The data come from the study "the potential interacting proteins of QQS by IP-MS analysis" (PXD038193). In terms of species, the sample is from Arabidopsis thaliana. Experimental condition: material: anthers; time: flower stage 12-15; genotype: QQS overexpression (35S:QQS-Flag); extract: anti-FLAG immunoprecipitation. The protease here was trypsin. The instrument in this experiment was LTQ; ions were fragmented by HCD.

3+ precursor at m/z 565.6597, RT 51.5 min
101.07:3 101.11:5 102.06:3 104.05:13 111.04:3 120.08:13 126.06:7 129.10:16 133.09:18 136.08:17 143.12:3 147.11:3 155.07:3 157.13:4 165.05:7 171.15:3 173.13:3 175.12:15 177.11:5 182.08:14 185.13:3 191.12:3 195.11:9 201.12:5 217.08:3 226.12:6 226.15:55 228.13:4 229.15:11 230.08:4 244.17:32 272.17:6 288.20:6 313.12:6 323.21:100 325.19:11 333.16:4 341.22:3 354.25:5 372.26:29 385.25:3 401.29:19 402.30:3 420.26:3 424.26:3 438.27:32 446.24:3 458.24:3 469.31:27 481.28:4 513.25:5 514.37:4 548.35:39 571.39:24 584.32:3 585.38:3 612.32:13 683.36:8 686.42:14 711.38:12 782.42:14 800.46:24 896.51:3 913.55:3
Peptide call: VPQVGMVAINDGILLR (confident)
Modifications: none; Molecular formula: C75H131N21O21S; Theoretical neutral mass: 1693.9549 Da; Error: +1.4 ppm; Bond coverage: 13 of 15; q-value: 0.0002; Order not shown by the fragments: V1-Q3
Peak annotations: {"101.07": "imm. Q", "104.05": "imm. M", "175.12": "y1", "288.20": "y2", "325.19": "b3", "401.29": "y3", "424.26": "b4", "481.28": "b5", "513.25": "int. PQVGM", "514.37": "y4", "571.39": "y5", "584.32": "a6", "612.32": "b6", "686.42": "y6", "711.38": "b7", "782.42": "b8", "800.46": "y7", "896.51": "y8-NH3", "913.55": "y8"}